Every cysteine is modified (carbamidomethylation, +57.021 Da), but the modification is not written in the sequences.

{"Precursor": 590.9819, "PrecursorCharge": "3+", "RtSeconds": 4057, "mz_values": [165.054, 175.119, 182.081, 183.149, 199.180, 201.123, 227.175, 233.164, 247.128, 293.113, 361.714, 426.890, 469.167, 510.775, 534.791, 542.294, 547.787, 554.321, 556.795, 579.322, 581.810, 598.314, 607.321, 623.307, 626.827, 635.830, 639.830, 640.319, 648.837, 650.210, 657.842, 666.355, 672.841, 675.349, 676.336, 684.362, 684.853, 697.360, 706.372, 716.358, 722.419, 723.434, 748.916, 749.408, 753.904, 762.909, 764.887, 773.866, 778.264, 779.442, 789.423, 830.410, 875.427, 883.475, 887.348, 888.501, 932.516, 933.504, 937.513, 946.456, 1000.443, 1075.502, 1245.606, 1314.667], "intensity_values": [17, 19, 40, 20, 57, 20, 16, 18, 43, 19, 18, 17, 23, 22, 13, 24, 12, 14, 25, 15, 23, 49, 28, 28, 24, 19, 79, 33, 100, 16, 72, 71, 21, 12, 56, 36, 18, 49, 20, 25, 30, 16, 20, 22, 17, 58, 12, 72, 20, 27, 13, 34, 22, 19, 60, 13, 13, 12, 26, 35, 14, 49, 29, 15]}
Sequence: IRLEAYHTQTTPLVE, probability 65%
Neutral mass: 1769.924 Da
Fragment assignments: [(247.128, "y2"), (883.475, "b7"), (556.795, "b9²⁺"), (607.321, "b10²⁺"), (1314.667, "b11"), (657.842, "b11²⁺"), (706.372, "b12²⁺"), (762.909, "b13²⁺"), (547.787, "b9-H2O²⁺"), (598.314, "b10-H2O²⁺"), (648.837, "b11-H2O²⁺"), (697.360, "b12-H2O²⁺"), (753.904, "b13-H2O²⁺")]

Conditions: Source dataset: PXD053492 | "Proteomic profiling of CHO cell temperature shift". Sample origin: Cricetulus griseus. Sample conditions: strain: CHO-K1 (monoclonal antibody producing); material: cells; medium: SFM-II; treatment: temperature shift to 31 °C. The sample was digested using trypsin. Measured on Orbitrap Eclipse (HCD).